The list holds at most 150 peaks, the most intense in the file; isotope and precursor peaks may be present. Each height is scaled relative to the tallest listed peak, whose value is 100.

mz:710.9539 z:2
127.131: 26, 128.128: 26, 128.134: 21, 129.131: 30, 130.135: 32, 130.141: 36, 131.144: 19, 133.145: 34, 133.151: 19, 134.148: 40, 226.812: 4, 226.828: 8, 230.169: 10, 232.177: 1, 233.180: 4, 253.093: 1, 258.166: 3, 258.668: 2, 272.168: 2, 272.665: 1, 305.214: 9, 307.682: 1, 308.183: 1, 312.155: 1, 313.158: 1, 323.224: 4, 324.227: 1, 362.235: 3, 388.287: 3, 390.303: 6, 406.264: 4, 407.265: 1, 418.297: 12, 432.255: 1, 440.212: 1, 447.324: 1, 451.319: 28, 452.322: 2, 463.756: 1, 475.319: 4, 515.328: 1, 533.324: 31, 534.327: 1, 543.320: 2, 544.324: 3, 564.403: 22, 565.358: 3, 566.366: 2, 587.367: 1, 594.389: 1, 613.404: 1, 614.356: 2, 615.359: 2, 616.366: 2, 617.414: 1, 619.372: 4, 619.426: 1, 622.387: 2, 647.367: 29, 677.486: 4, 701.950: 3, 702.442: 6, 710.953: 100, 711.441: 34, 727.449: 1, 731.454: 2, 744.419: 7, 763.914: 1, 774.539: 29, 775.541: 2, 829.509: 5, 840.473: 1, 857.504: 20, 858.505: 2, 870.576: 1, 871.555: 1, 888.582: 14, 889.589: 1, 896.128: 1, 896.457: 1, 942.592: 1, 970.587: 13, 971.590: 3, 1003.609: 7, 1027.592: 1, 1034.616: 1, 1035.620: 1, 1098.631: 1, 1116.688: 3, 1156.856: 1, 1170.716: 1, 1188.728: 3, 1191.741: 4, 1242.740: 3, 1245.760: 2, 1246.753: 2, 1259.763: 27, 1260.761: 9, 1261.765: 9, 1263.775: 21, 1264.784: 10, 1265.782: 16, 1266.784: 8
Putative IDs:
1. [TMTpro]-LDNPILK[TMTpro] (confident)
Monoisotopic mass: 1419.8946 Da; Precursor mass error: -1.0 ppm; Explained intensity: 72%; Backbone bonds with an ion: 6 of 6; Protein match: ABC transporter, substrate binding protein (appA, Q6ML31); Location: 310-316; Protein's organism: Bdellovibrio bacteriovorus
Fragment assignments:
* 127.131 = reporter ion
* 128.128 = reporter ion
* 128.134 = reporter ion
* 129.131 = reporter ion
* 130.135 = reporter ion
* 130.141 = reporter ion
* 131.144 = reporter ion
* 133.145 = reporter ion
* 133.151 = reporter ion
* 134.148 = reporter ion
* 305.214 = whole tag
* 324.227 = int. PIL
* 390.303 = a1
* 418.297 = b1
* 440.212 = int. DNPI
* 451.319 = y1
* 452.322 = y1 M+1
* 533.324 = b2
* 534.327 = b2 M+1
* 564.403 = y2
* 619.372 = a3
* 647.367 = b3
* 677.486 = y3
* 701.950 = parent-H2O++
* 702.442 = parent-NH3++
* 710.953 = parent++
* 744.419 = b4
* 774.539 = y4
* 775.541 = y4 M+1
* 829.509 = a5
* 840.473 = b5-NH3
* 857.504 = b5
* 858.505 = b5 M+1
* 871.555 = y5-NH3
* 888.582 = y5
* 889.589 = y5 M+1
* 942.592 = a6
* 970.587 = b6
* 971.590 = b6 M+1
* 1003.609 = y6

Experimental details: Sampled organism(s): Bdellovibrio bacteriovorus HD100. Experimental condition: strain: HD100 and K-12 MG1655; material: cell pellet; genotype: wild type; medium: Ca/HEPES buffer. Peptides were generated by digestion with trypsin. The data come from Orbitrap Fusion Lumos.